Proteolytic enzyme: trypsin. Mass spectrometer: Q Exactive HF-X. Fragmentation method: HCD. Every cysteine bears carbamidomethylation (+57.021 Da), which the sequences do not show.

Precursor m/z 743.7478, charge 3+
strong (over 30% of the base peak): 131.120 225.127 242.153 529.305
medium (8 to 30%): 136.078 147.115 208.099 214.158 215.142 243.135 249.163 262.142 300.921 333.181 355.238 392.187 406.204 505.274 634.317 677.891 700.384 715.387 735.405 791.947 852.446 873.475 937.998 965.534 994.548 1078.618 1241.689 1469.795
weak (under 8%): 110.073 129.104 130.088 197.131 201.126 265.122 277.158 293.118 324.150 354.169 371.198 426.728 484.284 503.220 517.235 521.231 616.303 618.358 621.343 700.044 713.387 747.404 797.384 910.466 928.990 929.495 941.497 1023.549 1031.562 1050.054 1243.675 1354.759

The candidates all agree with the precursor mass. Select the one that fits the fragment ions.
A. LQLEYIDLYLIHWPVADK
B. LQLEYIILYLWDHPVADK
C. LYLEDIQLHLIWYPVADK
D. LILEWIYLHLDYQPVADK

A, LQLEYIDLYLIHWPVADK. A count of matched b and y ions gives 22 for A, 13 for B, 11 for C and 4 for D.

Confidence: 99%
Peak assignments: 110.073 is H immonium, 129.104 is y1-H2O, 130.088 is y1-NH3, 136.078 is Y immonium, 147.115 is y1, 197.131 is int PV, 214.158 is a2, 225.127 is b2-NH3, 242.153 is b2, 249.163 is int YI-CO, 262.142 is y2, 265.122 is int EY-CO, 277.158 is int YI, 293.118 is int EY, 324.150 is int HW, 333.181 is y3, 355.238 is b3, 371.198 is int QLE, 392.187 is int YID, 406.204 is int LEY, 426.728 is y7^2, 484.284 is b4, 505.274 is int YIDL, 521.231 is int EYID, 529.305 is y5, 621.343 is y10^2, 677.891 is y11^2, 715.387 is y6, 735.405 is y12^2, 791.947 is y13^2, 852.446 is y7, 873.475 is y14^2, 928.990 is y15-H2O^2, 929.495 is y15-NH3^2, 937.998 is y15^2, 965.534 is y8, 994.548 is y16^2, 1050.054 is y17-NH3^2, 1078.618 is y9, 1241.689 is y10, 1354.759 is y11, 1469.795 is y12